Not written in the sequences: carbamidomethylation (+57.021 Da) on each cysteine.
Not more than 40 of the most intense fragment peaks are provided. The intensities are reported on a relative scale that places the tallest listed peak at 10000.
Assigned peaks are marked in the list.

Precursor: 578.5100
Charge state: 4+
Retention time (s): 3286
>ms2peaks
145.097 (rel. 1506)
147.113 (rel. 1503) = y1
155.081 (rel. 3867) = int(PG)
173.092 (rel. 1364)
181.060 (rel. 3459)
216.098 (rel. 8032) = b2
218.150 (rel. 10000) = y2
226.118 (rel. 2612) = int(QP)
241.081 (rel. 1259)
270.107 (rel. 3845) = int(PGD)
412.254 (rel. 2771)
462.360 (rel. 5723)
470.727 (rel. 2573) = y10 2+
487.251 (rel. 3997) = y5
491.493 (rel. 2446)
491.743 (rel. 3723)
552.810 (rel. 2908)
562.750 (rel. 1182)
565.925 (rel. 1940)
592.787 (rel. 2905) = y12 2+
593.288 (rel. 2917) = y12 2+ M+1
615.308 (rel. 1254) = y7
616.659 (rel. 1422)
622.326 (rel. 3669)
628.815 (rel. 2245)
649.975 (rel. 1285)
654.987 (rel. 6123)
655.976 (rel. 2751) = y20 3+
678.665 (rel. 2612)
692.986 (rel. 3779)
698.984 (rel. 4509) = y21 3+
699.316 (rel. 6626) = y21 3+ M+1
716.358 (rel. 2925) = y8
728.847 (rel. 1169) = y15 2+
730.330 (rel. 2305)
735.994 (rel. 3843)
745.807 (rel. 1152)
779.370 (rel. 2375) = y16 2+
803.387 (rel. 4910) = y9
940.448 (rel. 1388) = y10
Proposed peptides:
#1 SQEEAAHTSGQPFHSTGAPGDAK picked at isotope +1 - 40%
#2 SQEEAAHTSGQ[Deamidated]PFHSTGAPGDAK - 30%
#3 SQ[Deamidated]EEAAHTSGQPFHSTGAPGDAK - 20%
Protein's organism: Homo sapiens

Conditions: Sample organism: Homo sapiens. Experimental condition: strain: U2OS; material: whole cell lysate; method: SILAC (light vs heavy arginine), Q Exactive Top10 DDA. Protease for the digest: trypsin. The fragmentation method was HCD.